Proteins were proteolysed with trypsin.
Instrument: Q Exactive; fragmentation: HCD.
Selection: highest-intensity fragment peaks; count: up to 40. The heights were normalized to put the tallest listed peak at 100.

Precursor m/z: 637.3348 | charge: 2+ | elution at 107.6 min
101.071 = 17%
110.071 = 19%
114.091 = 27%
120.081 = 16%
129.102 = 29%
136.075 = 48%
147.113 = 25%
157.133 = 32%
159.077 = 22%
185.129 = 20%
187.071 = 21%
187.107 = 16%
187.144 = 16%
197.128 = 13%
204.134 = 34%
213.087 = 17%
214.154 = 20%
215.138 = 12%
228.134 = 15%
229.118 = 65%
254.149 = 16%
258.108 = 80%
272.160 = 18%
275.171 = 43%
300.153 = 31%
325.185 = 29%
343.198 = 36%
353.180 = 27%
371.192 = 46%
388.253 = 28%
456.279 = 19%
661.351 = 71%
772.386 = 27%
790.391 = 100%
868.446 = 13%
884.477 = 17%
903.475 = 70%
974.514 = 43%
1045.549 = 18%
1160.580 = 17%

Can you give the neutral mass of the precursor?
1272.655 Da [(m/z − 1.00728) × 2].

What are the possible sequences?
LN[Deamidated]AAIEGTDLAGK
Conf.: very strong

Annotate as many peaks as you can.
- y8, 790.39
- N[Deamidated]AA internal, 258.11
- y7, 661.35
- y9, 903.48
- b2, 229.12
- b4, 371.19
- y10, 974.51
- y3, 275.17
- a4, 343.20
- y2, 204.13
- AI-CO internal, 157.13
- b3, 300.15
- y1-H2O, 129.10
- y4, 388.25
- b4-H2O, 353.18
- y8-H2O, 772.39
- y1, 147.11
- GT internal, 159.08
- N[Deamidated]A internal, 187.07
- AI internal, 185.13
- a3, 272.16
- y11, 1045.55
- y12, 1160.58
- y2-NH3, 187.11

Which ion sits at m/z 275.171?
The peak at m/z 275.171 is the ion y3, which here means the last 3 residues (AGK), charge 1+.